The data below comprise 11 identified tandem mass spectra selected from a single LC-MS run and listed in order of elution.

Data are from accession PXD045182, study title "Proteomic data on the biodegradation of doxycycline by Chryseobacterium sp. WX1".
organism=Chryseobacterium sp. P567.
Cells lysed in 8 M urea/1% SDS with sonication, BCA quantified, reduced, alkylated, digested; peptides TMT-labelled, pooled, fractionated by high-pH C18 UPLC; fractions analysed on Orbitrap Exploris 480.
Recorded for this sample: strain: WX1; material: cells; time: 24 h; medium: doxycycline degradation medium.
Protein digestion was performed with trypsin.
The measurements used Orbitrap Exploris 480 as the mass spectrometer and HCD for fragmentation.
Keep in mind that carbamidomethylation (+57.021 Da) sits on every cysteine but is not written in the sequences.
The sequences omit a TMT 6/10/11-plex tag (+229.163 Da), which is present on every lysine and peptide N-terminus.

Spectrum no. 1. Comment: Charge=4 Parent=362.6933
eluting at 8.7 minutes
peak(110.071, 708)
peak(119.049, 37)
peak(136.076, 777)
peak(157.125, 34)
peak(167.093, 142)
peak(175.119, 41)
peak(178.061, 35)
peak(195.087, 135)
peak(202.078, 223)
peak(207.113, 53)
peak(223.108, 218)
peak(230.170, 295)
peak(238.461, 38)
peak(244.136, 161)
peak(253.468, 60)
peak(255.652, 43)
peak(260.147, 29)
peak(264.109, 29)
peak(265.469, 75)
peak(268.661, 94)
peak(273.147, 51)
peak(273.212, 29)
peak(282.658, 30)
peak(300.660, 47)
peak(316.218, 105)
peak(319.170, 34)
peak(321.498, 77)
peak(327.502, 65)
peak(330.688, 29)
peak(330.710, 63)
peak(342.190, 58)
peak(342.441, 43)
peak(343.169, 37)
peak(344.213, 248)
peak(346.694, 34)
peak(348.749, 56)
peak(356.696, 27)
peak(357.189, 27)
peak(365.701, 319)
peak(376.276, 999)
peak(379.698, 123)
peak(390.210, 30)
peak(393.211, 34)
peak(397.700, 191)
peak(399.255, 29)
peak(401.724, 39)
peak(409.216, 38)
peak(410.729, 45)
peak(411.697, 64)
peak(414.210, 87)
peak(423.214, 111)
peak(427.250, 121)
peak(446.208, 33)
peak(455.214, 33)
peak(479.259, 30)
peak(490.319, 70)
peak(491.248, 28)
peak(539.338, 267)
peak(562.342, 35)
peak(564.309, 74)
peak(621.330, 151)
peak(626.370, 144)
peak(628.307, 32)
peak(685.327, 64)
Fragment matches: 376.276 y1, 136.076 imm. Y, 110.071 imm. H, 230.170 intact tag, 539.338 y2, 344.213 b1, 621.330 b4-CH4SO, 626.370 y3, 167.093 int(HG-CO), 195.087 int(HG), 427.250 b2-CH4SO, 316.218 a1, 564.309 b3-CH4SO, 685.327 b4, 411.697 b5++, 410.729 y5++, 401.724 y5-H2O++, 343.169 b4++, 346.694 prec-CH4SO++++, 446.208 b6-H2O++, 455.214 b6++, 628.307 b3, 479.259 y6++, 491.248 b2
Match: NM[+15.9949]HGHSYK, very high, 99%
Precursor error: -0.2 ppm
Residues the ladder does not order: none

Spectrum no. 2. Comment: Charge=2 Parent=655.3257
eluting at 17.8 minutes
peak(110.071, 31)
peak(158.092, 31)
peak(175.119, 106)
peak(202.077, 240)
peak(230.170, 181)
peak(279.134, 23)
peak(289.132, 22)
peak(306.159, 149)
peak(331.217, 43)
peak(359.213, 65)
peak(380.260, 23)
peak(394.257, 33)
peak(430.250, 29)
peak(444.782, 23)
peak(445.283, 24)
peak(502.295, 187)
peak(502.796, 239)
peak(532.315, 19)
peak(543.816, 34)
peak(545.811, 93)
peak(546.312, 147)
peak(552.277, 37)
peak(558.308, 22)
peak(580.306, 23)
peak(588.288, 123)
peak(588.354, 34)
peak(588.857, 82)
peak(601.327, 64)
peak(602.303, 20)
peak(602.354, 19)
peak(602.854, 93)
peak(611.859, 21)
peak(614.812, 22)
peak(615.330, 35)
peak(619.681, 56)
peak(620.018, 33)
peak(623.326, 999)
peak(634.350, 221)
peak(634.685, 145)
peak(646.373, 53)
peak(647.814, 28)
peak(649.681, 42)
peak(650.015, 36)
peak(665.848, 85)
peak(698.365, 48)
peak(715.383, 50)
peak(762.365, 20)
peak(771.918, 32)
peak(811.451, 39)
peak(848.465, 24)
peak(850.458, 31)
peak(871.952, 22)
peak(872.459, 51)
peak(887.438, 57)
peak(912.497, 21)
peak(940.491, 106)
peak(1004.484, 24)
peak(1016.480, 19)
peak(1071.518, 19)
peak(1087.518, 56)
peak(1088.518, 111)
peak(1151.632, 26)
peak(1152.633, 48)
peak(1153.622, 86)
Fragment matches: 623.326 prec-CH4SO++, 230.170 intact tag, 306.159 y2, 175.119 y1, 940.491 b7-CH4SO, 359.213 b1, 887.438 y8-CH4SO, 698.365 b5-CH4SO, 331.217 a1, 811.451 b6-CH4SO, 615.330 b4, 158.092 y1-NH3, 430.250 b2, 1004.484 b7, 558.308 b3, 289.132 y2-NH3, 762.365 b5
Match: EAQGM[+15.9949]LEMR, high, 90%
Precursor error: -0.0 ppm
Residues the ladder does not order: L6-E7

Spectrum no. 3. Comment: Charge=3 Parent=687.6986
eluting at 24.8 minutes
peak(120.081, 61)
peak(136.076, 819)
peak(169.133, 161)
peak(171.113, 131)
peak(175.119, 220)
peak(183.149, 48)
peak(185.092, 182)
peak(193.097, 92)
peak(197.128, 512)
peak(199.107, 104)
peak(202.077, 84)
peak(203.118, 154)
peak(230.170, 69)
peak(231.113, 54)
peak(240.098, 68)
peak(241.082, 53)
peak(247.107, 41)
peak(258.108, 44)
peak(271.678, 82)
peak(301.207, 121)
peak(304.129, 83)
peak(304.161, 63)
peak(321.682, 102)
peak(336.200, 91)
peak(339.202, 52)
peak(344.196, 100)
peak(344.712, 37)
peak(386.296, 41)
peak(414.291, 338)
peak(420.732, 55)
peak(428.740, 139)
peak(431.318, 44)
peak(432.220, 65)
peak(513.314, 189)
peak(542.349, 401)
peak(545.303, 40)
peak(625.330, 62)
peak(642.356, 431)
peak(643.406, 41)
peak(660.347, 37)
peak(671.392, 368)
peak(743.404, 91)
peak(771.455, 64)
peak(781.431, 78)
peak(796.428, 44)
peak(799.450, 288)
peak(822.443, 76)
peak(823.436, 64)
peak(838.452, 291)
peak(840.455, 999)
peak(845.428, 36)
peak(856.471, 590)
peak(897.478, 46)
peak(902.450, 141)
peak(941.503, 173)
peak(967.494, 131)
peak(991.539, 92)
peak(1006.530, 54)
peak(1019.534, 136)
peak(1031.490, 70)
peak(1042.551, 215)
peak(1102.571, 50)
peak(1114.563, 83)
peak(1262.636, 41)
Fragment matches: 840.455 y7, 136.076 imm. Y, 856.471 b6, 642.356 y5, 542.349 b3, 671.392 b4, 414.291 b2, 799.450 b5, 175.119 y1, 1042.551 y9, 941.503 y8, 1019.534 b7, 171.113 int(TP-CO), 301.207 b1, 199.107 int(TP), 321.682 y5++, 991.539 a7, 743.404 y6, 822.443 y7-H2O, 230.170 intact tag, 240.098 int(QE-H2O), 432.220 y3, 771.455 a5, 823.436 y7-NH3, 304.161 y2, 625.330 y5-NH3, 420.732 y7++, 339.202 int(PIQ), 1102.571 b8-H2O, 258.108 int(QE), 1262.636 y11, 386.296 a2, 545.303 y4
Match: AIQEQGYTTPTPIQER, very high, 99%
Precursor error: -0.1 ppm
Residues the ladder does not order: none

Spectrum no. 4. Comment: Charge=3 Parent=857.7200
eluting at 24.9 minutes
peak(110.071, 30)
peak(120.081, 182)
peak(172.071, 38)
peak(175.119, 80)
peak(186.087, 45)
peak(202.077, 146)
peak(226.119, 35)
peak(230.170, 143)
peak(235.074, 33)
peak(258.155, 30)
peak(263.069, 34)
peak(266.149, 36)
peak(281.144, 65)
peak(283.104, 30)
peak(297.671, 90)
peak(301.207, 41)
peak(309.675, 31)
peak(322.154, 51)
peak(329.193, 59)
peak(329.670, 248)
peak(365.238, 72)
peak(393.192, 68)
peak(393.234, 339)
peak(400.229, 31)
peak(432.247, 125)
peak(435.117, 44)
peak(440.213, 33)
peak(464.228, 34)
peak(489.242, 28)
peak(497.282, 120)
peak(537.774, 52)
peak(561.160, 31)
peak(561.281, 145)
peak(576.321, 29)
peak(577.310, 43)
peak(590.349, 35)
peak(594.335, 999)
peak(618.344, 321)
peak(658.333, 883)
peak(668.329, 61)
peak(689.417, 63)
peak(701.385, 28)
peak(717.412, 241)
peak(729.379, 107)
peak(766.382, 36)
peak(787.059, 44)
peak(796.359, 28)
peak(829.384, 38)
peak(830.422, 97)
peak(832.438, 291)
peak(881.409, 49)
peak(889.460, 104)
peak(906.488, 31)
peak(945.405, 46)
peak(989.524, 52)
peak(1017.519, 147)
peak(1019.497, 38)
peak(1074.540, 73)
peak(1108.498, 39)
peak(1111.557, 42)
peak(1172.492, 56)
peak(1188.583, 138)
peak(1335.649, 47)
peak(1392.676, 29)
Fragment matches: 594.335 y6-CH4SO, 658.333 y6, 393.234 b1, 618.344 b3, 832.438 b5, 329.670 y6++, 717.412 b4, 120.081 imm. F, 1017.519 b7, 561.281 y5, 230.170 intact tag, 1188.583 b9, 497.282 y5-CH4SO, 889.460 b6, 297.671 y6-CH4SO++, 175.119 y1, 1074.540 b8, 365.238 a1, 393.192 y3, 281.144 y5++, 689.417 a4, 329.193 y3-CH4SO, 1172.492 y12-CH4SO, 989.524 a7, 322.154 y2, 881.409 y9-CH4SO, 1335.649 b10, 945.405 y9, 186.087 int(GQ), 435.117 int(M[+15.9949]DGD), 172.071 int(GN), 266.149 int(PPA), 766.382 y8-CH4SO, 590.349 a3, 226.119 int(PQ), 464.228 y4, 263.069 int(M[+15.9949]D), 235.074 int(SM[+15.9949]), 440.213 int(PQVD), 400.229 y4-CH4SO, 258.155 y2-CH4SO, 1392.676 b11
Match: YPQVDGQGNFGSM[+15.9949]DGDPPAAM[+15.9949]R, very high, 99%
Precursor error: +0.5 ppm
Residues the ladder does not order: P2-Q3, S12-M13, D14-D16

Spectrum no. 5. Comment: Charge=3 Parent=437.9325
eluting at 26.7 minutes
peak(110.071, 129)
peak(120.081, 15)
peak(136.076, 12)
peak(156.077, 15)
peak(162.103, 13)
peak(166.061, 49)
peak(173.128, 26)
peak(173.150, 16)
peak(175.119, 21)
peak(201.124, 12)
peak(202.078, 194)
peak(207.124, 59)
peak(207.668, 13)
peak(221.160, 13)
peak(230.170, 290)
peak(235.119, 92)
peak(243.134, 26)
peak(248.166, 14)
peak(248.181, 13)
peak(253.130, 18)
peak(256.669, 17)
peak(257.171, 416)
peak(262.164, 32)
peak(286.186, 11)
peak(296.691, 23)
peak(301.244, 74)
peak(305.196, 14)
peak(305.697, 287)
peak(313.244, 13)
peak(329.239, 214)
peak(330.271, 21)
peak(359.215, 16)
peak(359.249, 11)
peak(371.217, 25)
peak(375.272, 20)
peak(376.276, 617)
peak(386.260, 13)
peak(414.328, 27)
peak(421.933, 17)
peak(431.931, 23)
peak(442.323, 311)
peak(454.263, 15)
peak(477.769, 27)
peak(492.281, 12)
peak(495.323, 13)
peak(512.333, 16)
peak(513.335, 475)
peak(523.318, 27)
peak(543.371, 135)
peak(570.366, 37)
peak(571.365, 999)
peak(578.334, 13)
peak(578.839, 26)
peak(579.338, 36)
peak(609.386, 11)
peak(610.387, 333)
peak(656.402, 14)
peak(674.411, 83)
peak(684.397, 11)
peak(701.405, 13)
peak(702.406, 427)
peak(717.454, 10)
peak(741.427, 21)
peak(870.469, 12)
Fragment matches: 571.365 b3, 376.276 y1, 513.335 y2, 702.406 b4, 257.171 y2++, 610.387 y3, 442.323 b2, 230.170 intact tag, 305.697 y3++, 329.239 b1, 543.371 a3, 110.071 imm. H, 235.119 int(PH), 674.411 a4, 301.244 a1, 207.124 int(PH-CO), 414.328 a2, 243.134 int(IE), 371.217 y4++, 431.931 prec-H2O+++, 741.427 y4, 656.402 prec++, 495.323 y2-H2O, 492.281 y6++, 870.469 y5, 359.249 y1-NH3, 684.397 b4-H2O
Match: VIEMPHK, very high, 99%
Precursor error: -2.2 ppm
Residues the ladder does not order: none

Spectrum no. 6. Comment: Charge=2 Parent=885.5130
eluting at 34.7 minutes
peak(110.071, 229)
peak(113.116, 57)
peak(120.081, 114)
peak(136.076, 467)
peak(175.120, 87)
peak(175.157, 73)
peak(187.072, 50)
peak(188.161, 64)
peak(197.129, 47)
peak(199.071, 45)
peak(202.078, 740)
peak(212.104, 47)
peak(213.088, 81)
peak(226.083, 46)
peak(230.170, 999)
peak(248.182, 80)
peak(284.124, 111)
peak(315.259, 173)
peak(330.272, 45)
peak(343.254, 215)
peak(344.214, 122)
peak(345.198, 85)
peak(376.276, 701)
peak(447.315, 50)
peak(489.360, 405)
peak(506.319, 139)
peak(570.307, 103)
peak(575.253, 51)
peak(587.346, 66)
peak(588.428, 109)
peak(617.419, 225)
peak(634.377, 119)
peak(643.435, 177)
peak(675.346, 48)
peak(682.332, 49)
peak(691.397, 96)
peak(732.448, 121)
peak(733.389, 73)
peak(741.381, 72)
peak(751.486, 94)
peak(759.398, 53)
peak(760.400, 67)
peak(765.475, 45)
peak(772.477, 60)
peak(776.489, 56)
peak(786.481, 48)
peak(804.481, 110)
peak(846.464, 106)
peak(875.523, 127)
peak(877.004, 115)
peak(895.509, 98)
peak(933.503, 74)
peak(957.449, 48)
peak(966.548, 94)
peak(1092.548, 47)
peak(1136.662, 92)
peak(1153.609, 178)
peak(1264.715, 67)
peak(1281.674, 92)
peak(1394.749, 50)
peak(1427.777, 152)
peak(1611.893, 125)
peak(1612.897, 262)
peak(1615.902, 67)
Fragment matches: 230.170 intact tag, 376.276 y1, 136.076 imm. Y, 489.360 y2, 617.419 y3, 343.254 b1, 1153.609 b8, 315.259 a1, 1427.777 y10, 506.319 b2, 875.523 b6, 732.448 y4, 634.377 b3, 877.004 prec-NH3++, 804.481 b5, 895.509 y5, 691.397 b4, 966.548 y6, 1136.662 y8, 1281.674 b9, 1264.715 y9, 776.489 a5, 1394.749 b10
Match: IYQGLAYDQIK, very high, 99%
Precursor error: -0.8 ppm
Residues the ladder does not order: none

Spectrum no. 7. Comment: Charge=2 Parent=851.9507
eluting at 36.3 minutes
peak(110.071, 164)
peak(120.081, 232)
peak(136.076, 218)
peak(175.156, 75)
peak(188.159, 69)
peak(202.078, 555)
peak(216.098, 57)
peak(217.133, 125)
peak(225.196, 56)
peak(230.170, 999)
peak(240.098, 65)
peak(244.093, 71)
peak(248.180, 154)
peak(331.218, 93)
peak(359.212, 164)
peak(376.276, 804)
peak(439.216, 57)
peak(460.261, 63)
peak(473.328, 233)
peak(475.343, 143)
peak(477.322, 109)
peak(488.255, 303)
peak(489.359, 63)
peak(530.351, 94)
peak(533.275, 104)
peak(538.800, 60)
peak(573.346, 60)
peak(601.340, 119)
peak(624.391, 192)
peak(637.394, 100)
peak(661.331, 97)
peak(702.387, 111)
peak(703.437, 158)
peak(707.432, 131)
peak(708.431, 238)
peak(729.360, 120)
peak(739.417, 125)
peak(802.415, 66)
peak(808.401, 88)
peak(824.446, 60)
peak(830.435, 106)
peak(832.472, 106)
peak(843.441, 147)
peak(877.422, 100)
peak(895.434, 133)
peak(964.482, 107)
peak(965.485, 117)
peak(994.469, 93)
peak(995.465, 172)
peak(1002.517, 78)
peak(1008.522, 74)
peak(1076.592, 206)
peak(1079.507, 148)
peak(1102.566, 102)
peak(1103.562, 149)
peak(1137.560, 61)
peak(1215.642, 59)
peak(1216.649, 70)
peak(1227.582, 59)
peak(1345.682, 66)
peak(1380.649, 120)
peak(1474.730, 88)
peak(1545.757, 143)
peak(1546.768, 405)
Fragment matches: 230.170 intact tag, 376.276 y1, 488.255 b2, 120.081 imm. F, 624.391 y3, 359.212 b1, 1079.507 b7, 843.441 prec-NH3++, 739.417 y4, 601.340 b3, 965.485 b6 iso1, 702.387 b4, 477.322 y2, 964.482 b6, 1102.566 y7, 331.218 a1, 1216.649 y8 iso1, 460.261 a2, 573.346 a3, 1215.642 y8
Match: EEITFDDFTK, very high, 99%
Precursor error: +0.1 ppm
Residues the ladder does not order: F5-D6

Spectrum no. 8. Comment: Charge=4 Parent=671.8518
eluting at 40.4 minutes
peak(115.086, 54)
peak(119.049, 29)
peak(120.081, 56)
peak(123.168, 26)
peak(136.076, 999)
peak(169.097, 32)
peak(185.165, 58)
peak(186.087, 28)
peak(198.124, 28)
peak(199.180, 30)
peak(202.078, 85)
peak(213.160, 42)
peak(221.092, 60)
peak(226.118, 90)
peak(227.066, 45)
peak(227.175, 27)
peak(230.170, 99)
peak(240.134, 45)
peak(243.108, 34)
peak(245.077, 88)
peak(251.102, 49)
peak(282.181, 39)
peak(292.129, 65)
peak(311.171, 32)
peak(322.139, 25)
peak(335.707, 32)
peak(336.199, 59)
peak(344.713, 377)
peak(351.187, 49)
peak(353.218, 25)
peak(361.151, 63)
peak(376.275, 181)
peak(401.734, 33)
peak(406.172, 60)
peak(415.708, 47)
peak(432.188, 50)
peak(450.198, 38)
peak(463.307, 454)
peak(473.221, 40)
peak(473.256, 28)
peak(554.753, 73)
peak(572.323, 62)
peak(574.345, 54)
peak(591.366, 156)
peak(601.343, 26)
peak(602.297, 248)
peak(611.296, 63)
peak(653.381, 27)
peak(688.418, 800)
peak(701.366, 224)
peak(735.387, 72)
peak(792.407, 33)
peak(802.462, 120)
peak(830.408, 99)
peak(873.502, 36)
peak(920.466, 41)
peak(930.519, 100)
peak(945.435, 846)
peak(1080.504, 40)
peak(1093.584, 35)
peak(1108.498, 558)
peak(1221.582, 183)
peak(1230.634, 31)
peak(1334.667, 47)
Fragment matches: 136.076 imm. Y, 945.435 b6, 688.418 y4, 1108.498 b7, 463.307 y2, 344.713 y4++, 602.297 b3, 701.366 b4, 1221.582 b8, 376.275 y1, 591.366 y3, 802.462 y5, 930.519 y7, 230.170 intact tag, 830.408 b5, 226.118 int(PQ), 245.077 int(ED), 292.129 int(AYG), 406.172 int(YGAN), 221.092 int(YG), 336.199 y4-NH3++, 185.165 int(LV-CO), 574.345 y3-NH3, 1334.667 b9, 227.066 int(ED-H2O), 213.160 int(LV), 1080.504 a7, 873.502 y6, 1093.584 y8, 243.108 int(GAN), 401.734 y5++, 335.707 y4-H2O++, 199.180 int(IL-CO), 198.124 int(PQ-CO), 186.087 int(AN), 473.256 b2, 227.175 int(IL), 322.139 int(SAY)
Match: ENEVEDYILVSAYGANPQSK, very high, 99%
Precursor error: +1.3 ppm
Residues the ladder does not order: E1-N2, V10-A12

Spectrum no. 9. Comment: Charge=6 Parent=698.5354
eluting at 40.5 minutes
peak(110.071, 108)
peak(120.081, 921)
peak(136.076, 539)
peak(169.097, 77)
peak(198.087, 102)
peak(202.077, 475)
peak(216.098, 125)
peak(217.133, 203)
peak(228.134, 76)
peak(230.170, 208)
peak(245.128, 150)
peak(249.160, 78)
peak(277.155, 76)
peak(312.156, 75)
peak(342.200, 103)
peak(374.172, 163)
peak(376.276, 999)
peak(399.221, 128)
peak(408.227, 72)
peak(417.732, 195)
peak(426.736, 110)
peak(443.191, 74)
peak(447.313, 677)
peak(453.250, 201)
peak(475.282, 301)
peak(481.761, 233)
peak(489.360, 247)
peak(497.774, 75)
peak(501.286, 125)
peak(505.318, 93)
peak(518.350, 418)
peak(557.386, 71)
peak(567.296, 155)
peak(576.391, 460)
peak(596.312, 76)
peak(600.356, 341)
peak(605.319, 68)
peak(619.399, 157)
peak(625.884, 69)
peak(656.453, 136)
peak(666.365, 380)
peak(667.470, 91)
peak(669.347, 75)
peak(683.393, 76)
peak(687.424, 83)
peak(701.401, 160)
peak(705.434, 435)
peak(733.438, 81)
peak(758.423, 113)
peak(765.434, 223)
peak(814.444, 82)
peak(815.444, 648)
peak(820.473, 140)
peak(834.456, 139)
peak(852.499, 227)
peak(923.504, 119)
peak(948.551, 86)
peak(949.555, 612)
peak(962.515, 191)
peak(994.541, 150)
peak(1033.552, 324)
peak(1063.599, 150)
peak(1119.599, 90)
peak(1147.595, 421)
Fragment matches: 376.276 y1, 447.313 y2, 136.076 imm. Y, 1147.595 y20++, 518.350 y3, 666.365 b4, 765.434 b5, 230.170 intact tag, 619.399 y4, 567.296 b3, 994.541 b8, 820.473 y6, 834.456 b6-H2O, 399.221 int(DGIL), 216.098 int(SAG), 923.504 b7, 198.087 int(SAG-H2O), 733.438 y5
Match: YSSVVSAAQSAGISNLQVQEQDGILYVSGNASNTAAK, high, 90%
Precursor error: +2.2 ppm
Residues the ladder does not order: Y1-S3, S6-A7, Q9-Q17, V18-A31
Another precursor seems to contribute: AEAVTNFANPFESIK, charge 3, m/z 699.39; its peaks: 489.360 y2, 501.286 b3, 576.391 y3, 600.356 b4, 701.401 b5, 705.434 y4, 815.444 b6, 852.499 y5, 949.555 y6, 962.515 b7, 1033.552 b8, 1063.599 y7

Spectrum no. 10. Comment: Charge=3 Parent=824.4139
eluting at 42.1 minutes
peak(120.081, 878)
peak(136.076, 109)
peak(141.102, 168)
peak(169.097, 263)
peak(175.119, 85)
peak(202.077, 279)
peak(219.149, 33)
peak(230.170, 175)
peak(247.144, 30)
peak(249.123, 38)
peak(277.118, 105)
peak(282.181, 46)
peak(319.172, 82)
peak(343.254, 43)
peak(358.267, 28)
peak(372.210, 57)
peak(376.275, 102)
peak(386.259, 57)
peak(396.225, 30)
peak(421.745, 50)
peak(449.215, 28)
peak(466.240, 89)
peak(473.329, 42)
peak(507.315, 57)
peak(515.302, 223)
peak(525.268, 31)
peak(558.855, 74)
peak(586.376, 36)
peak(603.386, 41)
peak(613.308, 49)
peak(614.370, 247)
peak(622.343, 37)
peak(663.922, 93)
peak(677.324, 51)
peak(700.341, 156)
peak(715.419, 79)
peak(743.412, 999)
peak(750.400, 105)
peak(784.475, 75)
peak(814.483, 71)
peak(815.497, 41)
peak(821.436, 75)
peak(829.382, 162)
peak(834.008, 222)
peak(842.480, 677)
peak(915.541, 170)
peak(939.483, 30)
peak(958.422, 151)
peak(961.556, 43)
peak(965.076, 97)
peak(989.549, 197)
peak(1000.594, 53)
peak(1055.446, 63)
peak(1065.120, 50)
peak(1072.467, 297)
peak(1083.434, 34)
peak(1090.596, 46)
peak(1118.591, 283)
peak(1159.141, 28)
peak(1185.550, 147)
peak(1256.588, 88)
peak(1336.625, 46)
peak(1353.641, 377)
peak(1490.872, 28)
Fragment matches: 743.412 b5, 120.081 imm. F, 842.480 b6, 1353.641 y12, 1072.467 y9, 1118.591 b8, 169.097 int(PA), 614.370 b4, 515.302 b3, 989.549 b7, 230.170 intact tag, 141.102 int(PA-CO), 829.382 y7, 700.341 y6, 958.422 y8, 1185.550 y10, 277.118 int(FE), 466.240 y4, 1256.588 y11, 175.119 y1, 319.172 y3, 715.419 a5, 814.483 a6, 1055.446 y9-NH3, 386.259 b2, 677.324 y12++, 613.308 y5, 1090.596 a8, 1336.625 y12-NH3, 282.181 int(PAL), 961.556 a7, 249.123 int(FE-CO), 586.376 a4, 219.149 int(VF-CO), 525.268 int(PALNE), 396.225 int(PALN), 247.144 int(VF), 358.267 a2, 449.215 y4-NH3
Match: GVEVEVFEPALNEESFFGSR, very high, 99%
Precursor error: -0.8 ppm
Residues the ladder does not order: G1-V2, G18-S19

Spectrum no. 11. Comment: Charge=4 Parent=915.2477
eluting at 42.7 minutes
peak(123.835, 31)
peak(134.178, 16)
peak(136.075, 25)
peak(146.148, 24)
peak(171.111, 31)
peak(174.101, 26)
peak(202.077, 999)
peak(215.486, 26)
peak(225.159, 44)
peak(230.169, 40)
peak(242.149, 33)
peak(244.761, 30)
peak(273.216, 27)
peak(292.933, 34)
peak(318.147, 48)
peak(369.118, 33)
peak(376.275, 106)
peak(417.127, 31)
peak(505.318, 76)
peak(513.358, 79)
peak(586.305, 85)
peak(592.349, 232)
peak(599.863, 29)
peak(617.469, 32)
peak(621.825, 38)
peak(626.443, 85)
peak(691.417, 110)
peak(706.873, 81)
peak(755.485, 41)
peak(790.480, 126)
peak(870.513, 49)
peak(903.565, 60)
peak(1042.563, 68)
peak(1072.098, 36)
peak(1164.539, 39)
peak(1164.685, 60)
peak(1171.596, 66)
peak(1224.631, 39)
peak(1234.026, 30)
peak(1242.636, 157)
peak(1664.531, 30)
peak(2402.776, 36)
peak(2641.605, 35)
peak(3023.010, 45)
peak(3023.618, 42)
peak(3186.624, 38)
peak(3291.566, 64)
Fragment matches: 592.349 y3, 1242.636 b10, 790.480 y5, 691.417 y4, 376.275 y1, 626.443 b4, 513.358 b3, 505.318 y2, 1042.563 b8, 1171.596 b9, 903.565 y6, 870.513 b6, 755.485 b5, 230.169 intact tag, 1224.631 b10-H2O, 242.149 int(AIG), 417.127 int(EDGD)
Match: GILLEDGDEAIGMIVVNDVENETVLVVSEK, high, 90%
Precursor error: +3.8 ppm
Residues the ladder does not order: G1-L3, G7-D8, I11-V24